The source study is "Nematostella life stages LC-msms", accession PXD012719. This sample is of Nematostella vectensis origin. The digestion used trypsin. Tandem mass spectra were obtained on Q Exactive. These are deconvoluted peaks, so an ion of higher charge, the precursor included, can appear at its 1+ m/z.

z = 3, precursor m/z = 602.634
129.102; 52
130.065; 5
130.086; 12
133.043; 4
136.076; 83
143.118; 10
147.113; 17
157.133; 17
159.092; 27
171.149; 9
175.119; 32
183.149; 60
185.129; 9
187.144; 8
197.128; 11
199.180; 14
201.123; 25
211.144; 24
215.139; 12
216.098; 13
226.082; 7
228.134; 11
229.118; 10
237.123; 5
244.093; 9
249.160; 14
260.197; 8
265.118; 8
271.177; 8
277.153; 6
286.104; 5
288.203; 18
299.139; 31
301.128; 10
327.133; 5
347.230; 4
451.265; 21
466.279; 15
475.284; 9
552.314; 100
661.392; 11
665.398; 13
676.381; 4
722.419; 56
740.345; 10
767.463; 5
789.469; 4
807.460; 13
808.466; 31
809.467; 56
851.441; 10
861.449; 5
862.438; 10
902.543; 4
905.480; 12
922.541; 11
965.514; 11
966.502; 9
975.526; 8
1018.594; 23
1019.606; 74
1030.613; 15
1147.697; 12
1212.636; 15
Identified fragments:
mz,ion
175.119,y1 +R
288.203,y2 +L
451.265,y3 +Y
552.314,y4 +T
665.398,y5 +I
722.419,y6 +G
965.514,y8 +NE
327.133,b2 +YY
740.345,b5 +WNL
271.177,y2-NH3
299.139,a2
136.076,imm(Y)
159.092,imm(W)
First choice: YYWNLTNEGITYLR
Estimated confidence: 99%
Other candidates: none
Molecular formula: C85H120N20O24
Matched intensity: 35%
Cleavages seen: 9 of 13
From protein: Plectin/eS10 N-terminal domain-containing protein (NEMVEDRAFT_v1g239161, A7RLM9)
Position in protein: 65-78
Species: Nematostella vectensis
Precursor neutral mass: 1804.880 Da
Order not shown by the fragments: W3-L5, N7-E8